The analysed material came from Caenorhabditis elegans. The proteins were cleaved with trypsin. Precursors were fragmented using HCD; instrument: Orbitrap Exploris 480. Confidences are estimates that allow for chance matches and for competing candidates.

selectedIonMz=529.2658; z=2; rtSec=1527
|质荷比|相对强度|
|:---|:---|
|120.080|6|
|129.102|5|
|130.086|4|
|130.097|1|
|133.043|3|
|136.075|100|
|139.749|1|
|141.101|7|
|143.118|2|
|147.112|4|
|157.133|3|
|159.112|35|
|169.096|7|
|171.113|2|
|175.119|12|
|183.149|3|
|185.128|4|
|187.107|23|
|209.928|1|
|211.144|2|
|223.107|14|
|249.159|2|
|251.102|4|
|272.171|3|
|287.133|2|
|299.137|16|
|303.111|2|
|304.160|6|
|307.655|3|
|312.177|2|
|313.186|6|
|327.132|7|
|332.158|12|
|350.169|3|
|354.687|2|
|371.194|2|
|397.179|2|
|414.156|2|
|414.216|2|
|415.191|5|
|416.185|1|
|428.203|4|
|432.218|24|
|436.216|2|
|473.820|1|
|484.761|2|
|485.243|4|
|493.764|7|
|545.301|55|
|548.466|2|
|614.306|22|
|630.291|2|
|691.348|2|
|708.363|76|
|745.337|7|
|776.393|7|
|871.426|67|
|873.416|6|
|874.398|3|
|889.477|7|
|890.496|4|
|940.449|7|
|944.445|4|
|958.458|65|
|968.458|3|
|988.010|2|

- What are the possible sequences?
  VSYYIQER
Conf.: high, 90%
Other candidates: none

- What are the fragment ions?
  y1+ = 175.119, y2+ = 304.160, y3+ = 432.218, y4+ = 545.301, y5+ = 708.363, y5++ = 354.687, y6+ = 871.426, y6++ = 436.216, y7+ = 958.458, b2+ = 187.107, b3+ = 350.169, y2-NH3+ = 287.133, y3-NH3+ = 415.191, y7-H2O+ = 940.449, b2-H2O+ = 169.096, b3-H2O+ = 332.158, a2+ = 159.112, internal SY-CO = 223.107, internal SY = 251.102, internal YY-CO = 299.137, internal YY = 327.132, imm Y = 136.075

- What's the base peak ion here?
  Peak m/z 136.075 -> imm Y: the immonium ion of tyrosine.

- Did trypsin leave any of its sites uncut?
  No.

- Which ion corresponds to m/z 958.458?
  The ion y7+ gives the peak at m/z 958.458; it corresponds to the last 7 residues (SYYIQER), charge 1+.

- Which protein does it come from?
  Protein lin-28 (lin-28, P92186), residues 99 to 106.